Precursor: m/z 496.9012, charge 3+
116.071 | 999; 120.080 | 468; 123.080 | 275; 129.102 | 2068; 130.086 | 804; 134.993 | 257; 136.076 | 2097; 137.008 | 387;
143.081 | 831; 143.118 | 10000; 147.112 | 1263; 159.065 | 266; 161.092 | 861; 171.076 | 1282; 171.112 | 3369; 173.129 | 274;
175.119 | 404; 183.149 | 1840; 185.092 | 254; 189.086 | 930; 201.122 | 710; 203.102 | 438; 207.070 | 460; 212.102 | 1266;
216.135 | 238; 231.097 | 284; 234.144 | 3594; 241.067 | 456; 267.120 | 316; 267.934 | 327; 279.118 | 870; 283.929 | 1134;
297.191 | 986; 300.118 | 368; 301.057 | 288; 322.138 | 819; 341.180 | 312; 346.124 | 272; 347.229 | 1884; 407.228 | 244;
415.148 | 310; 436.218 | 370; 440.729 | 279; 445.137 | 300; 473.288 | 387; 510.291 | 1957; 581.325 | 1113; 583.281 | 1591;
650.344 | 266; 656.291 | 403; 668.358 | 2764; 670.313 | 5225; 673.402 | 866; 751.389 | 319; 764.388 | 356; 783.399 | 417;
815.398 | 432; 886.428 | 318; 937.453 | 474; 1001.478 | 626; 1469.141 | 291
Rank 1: GLSTEDAM(+15.99)SAYISK, firm, 99%
Elemental formula: C62H101N15O25S
Precursor mass error: +0.3 ppm
Cleavages seen: 9 of 13
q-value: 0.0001
Order not shown by the fragments: G1-L2, S3-D6
Peak labels:
y1-18: 129.102
y1-17: 130.086
immonium Y: 136.076
a2: 143.118
y1: 147.112
ST-28 internal: 161.092
ST-18 internal: 171.076
b2: 171.112
LS-28 internal: 173.129
ST internal: 189.086
LS internal: 201.122
TE-28 internal: 203.102
y2-18: 216.135
TE internal: 231.097
y2: 234.144
SAY internal: 322.138
b4-18: 341.180
TED internal: 346.124
y3: 347.229
y4: 510.291
y5: 581.325
y6-18: 650.344
b7-18: 656.291
y6: 668.358
y7: 815.398
y8: 886.428

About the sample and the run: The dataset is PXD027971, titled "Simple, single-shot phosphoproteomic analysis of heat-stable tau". Species listed for the study: Macaca mulatta and Rattus norvegicus. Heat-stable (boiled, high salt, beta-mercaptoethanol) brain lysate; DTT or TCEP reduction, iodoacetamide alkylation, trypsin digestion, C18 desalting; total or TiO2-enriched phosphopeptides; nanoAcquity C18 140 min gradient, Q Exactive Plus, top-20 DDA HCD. The sample: material: dorsolateral prefrontal cortex; time: 7 years of age; age group: young; extract: heat-stable fraction, total lysate (unenriched). The enzyme used for digestion was trypsin.